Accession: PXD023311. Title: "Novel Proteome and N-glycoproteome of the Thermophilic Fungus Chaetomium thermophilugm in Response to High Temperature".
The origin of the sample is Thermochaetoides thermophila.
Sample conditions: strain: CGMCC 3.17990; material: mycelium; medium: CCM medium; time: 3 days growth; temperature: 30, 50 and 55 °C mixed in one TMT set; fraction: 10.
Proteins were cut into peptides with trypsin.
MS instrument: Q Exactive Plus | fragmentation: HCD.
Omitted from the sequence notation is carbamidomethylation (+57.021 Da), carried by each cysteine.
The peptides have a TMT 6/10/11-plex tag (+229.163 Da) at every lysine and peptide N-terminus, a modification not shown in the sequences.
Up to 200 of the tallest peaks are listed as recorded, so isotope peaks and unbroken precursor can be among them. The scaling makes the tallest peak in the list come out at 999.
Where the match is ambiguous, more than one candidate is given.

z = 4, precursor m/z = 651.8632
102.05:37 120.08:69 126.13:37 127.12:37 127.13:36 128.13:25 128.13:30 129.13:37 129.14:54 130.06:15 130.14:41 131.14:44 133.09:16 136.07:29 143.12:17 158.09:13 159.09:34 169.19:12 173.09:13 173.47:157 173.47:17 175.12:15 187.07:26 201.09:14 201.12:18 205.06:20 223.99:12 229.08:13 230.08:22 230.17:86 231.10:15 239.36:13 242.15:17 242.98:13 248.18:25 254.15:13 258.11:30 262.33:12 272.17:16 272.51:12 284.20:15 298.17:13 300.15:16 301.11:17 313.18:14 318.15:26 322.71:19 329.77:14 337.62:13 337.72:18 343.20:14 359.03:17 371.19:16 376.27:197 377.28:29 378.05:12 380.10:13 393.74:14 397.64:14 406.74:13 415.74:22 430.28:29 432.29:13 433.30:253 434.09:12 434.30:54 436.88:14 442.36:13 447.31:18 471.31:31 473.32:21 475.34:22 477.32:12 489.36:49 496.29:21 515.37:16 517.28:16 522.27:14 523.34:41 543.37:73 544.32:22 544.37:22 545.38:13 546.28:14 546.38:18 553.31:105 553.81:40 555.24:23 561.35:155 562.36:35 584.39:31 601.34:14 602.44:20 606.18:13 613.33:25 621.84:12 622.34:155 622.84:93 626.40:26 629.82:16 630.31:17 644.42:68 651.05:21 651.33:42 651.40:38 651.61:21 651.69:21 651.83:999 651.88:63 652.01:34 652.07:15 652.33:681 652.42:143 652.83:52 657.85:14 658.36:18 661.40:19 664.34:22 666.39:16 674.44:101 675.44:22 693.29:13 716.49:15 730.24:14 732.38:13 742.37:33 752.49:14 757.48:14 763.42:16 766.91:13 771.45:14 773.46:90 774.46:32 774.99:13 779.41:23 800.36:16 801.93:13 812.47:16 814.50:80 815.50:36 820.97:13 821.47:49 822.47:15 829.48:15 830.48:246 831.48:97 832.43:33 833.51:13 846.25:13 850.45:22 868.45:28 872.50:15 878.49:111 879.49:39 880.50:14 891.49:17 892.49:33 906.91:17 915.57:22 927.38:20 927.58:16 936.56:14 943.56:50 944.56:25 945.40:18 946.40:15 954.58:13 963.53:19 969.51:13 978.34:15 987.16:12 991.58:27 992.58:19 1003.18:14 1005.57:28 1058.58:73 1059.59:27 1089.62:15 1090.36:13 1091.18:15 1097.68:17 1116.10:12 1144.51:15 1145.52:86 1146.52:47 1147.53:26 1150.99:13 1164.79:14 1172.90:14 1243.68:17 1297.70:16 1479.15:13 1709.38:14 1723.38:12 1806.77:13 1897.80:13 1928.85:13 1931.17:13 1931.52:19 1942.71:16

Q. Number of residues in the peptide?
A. 21 residues in total.

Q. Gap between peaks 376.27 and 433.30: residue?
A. The separation is 57.03, consistent with glycine (G) at residue mass 57.02.

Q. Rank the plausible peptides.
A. LSITEGIDNAAEGLIGM[Oxidation]LQGK (very strong)

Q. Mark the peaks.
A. 102.05 -> imm. E, 126.13 -> reporter ion, 127.12 -> reporter ion, 127.13 -> reporter ion, 128.13 -> reporter ion, 128.13 -> reporter ion, 129.13 -> reporter ion, 129.14 -> reporter ion, 130.14 -> reporter ion, 131.14 -> reporter ion, 173.09 -> internal AE-CO, 187.07 -> internal EG, 201.09 -> internal AE, 201.12 -> internal SI, 205.06 -> internal GM[Oxidation], 230.08 -> internal DN, 230.17 -> intact tag, 231.10 -> internal TE, 242.15 -> internal LQ, 258.11 -> internal AEG, 284.20 -> internal GLI, 300.15 -> internal EGI, 301.11 -> internal DNA, 318.15 -> internal IGM[Oxidation], 337.72 -> y4++, 371.19 -> internal AEGL, 376.27 -> y1, 377.28 -> y1 13C, 430.28 -> b2, 433.30 -> y2, 434.30 -> y2 13C, 496.29 -> y7++, 543.37 -> b3, 544.32 -> y3-NH3, 544.37 -> b3 13C, 545.38 -> b3 13C2, 561.35 -> y3, 562.36 -> y3 13C, 626.40 -> b4-H2O, 644.42 -> b4, 674.44 -> y4, 675.44 -> y4 13C, 757.48 -> y5-CH4SO, 773.46 -> b5, 774.46 -> b5 13C, 812.47 -> b6-H2O, 814.50 -> y6-CH4SO, 815.50 -> y6-CH4SO 13C, 821.47 -> y5, 822.47 -> y5 13C, 830.48 -> b6, 831.48 -> b6 13C, 878.49 -> y6, 879.49 -> y6 13C, 880.50 -> y6 13C2, 915.57 -> a7, 927.58 -> y7-CH4SO, 943.56 -> b7, 944.56 -> b7 13C, 991.58 -> y7, 992.58 -> y7 13C, 1058.58 -> b8, 1059.59 -> b8 13C, 1097.68 -> y9-CH4SO, 1243.68 -> b10
Likely also present: SAEFVSIPPVPTDLFLDAVK, charge 4, m/z 651.62; its peaks: 475.34 -> y2, 517.28 -> b3, 546.38 -> y3, 661.40 -> y4, 664.34 -> b4, 763.42 -> b5, 850.45 -> b6, 963.53 -> b7